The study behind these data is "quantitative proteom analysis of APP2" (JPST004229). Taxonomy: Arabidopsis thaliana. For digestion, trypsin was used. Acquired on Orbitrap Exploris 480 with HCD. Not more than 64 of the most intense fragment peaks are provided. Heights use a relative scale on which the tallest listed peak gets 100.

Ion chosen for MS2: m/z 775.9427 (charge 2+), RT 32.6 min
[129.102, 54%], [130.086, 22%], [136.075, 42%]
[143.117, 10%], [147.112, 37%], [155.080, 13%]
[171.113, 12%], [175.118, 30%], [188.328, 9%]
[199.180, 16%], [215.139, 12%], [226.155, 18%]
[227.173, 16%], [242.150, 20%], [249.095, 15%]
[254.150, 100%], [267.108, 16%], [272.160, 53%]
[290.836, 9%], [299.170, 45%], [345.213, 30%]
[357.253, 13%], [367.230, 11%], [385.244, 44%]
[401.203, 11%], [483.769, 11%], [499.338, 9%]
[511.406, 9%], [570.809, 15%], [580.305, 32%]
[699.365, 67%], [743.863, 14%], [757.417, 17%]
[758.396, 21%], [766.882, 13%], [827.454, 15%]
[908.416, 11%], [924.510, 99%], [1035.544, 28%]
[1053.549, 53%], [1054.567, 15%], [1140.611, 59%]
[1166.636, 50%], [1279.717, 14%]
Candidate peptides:
#1 GTLLIEPKPQEPTK (confidence 99%)
PTMs: none
Precursor mass error: -0.5 ppm
Share of listed intensity explained: 64%
Backbone bonds with an ion: 8 of 13
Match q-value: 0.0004
Precursor neutral mass: 1549.871 Da
Residues whose order the peaks leave open: G1-L3, P9-E11, P12-T13
Ions assigned:
* 129.102 = y1-H2O
* 130.086 = y1-NH3
* 147.112 = y1
* 199.180 = LL-CO internal
* 215.139 = TL internal
* 226.155 = PK internal
* 227.173 = LL internal
* 254.150 = b3-H2O
* 272.160 = b3
* 345.213 = y3
* 367.230 = b4-H2O
* 385.244 = b4
* 580.305 = PKPQE internal
* 699.365 = y6
* 827.454 = y7
* 924.510 = y8
* 1035.544 = y9-H2O
* 1053.549 = y9
* 1166.636 = y10
* 1279.717 = y11